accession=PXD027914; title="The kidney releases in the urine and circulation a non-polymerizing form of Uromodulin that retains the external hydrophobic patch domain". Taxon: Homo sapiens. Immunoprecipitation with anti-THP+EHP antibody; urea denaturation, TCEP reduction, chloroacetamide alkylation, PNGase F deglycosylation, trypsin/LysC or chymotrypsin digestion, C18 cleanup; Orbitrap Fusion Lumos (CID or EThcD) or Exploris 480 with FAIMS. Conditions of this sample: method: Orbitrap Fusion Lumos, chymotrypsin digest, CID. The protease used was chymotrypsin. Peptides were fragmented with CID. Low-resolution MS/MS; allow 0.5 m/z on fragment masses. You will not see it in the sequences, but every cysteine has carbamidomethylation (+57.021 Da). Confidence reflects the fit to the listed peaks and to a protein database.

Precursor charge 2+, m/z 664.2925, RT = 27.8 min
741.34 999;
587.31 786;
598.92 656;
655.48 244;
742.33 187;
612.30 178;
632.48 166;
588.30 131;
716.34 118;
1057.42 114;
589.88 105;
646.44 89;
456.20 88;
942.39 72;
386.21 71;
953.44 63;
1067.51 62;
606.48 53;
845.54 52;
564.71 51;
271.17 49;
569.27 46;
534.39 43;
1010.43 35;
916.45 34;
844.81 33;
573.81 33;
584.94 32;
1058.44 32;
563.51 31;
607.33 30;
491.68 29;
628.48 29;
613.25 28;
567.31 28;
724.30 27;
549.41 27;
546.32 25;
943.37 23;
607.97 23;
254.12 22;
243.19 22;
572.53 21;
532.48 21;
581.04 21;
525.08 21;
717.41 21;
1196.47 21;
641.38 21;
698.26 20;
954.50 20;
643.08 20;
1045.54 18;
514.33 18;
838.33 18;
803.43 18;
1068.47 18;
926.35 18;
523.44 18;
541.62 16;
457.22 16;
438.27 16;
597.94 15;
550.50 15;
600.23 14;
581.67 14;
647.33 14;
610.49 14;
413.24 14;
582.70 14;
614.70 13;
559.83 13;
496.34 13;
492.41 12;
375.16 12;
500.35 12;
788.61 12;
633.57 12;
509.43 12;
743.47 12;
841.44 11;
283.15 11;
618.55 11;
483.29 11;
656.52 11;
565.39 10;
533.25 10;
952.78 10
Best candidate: NRDPEEPDGGEL
Certainty: 99%
Also possible: nothing close
Mods: none | Chemical formula: C53H82N16O24 | Error: +1.2 ppm | Intensity explained: 73% | Source protein: Napsin-A (NAPSA, O96009) | Protein positions: 222-233 | Residues whose order the peaks leave open: N1-R2, P4-E5, P7-D8
Ions assigned: 254.12 = b2-NH3; 271.17 = b2; 386.21 = b3; 569.27 = y6-H2O; 587.31 = y6; 588.30 = y6 isotope; 589.88 = b11-H2O++; 598.92 = b11++; 612.30 = b5; 613.25 = b5 isotope; 655.48 = precursor-H2O++; 698.26 = y7-H2O; 716.34 = y7; 717.41 = y7 isotope; 724.30 = b6-NH3; 741.34 = b6; 742.33 = b6 isotope; 942.39 = y9; 943.37 = y9 isotope; 953.44 = b8; 954.50 = b8 isotope; 1010.43 = b9; 1057.42 = y10; 1058.44 = y10 isotope; 1067.51 = b10; 1068.47 = b10 isotope; 1196.47 = b11